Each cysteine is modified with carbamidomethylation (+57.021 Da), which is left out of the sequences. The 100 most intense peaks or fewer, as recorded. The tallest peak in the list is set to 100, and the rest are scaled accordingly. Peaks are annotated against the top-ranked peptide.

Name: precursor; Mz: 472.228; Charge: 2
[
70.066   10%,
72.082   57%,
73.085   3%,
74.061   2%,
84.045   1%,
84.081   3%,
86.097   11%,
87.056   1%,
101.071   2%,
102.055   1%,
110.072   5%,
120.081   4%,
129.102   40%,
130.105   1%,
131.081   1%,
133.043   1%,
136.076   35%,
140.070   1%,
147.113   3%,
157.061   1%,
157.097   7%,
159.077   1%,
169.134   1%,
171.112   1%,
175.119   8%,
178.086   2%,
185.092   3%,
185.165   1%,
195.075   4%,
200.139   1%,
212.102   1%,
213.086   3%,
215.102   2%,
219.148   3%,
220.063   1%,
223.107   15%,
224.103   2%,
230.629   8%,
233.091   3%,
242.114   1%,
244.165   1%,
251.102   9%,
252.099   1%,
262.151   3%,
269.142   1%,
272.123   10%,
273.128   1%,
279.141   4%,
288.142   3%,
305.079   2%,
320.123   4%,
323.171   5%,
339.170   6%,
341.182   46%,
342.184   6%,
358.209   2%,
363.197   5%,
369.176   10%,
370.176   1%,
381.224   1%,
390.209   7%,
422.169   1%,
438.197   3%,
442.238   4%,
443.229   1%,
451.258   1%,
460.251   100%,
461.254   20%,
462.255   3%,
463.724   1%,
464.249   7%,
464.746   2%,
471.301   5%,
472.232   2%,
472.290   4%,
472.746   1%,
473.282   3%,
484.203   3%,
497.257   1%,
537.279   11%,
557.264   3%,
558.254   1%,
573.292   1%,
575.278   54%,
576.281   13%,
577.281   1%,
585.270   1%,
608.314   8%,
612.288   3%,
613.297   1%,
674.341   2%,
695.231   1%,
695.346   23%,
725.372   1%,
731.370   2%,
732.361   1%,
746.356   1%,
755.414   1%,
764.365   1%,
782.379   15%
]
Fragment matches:
175.119,y1
262.151,y2
363.197,y3
460.251,y4
230.629,y4(2+)
575.278,y5
288.142,y5(2+)
674.341,y6
731.370,y7
213.086,b2
369.176,b4
484.203,b5
442.238,y4-18
443.229,y4-17
557.264,y5-18
558.254,y5-17
195.075,b2-18
252.099,b3-18
84.045,a1
185.092,a2
242.114,a3
341.182,a4
129.102,internal GV-28
131.081,internal TG-28
157.097,internal GV
159.077,internal TG
215.102,internal VD
272.123,internal GVD
70.066,P immonium
72.082,V immonium
74.061,T immonium
101.071,Q immonium
73.085,V immonium+i
130.105,internal GV-28+i
273.128,internal GVD+i
342.184,a4+i
370.176,b4+i
461.254,y4+i
462.255,y4+2i
576.281,y5+i
577.281,y5+2i
Candidates:
1) (-17.03)-QTGVDPTSR, 99%
Chemical formula: C38H62N12O16
Monoisotopic mass: 942.4407 Da
Matched intensity: 65%
Backbone bonds with an ion: 7 of 8
Protein: Zinc finger protein 608 (ZNF608, Q9ULD9)
Species: Homo sapiens
Observed mass: 942.441 Da
Order taken from the database: Q1-T2

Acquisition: Organism: Homo sapiens. Recorded for this sample: strain: U2OS; extract: His10-SUMO-2 conjugate purification (denaturing). Protein digestion was performed with trypsin. MS2 fragmentation method: HCD.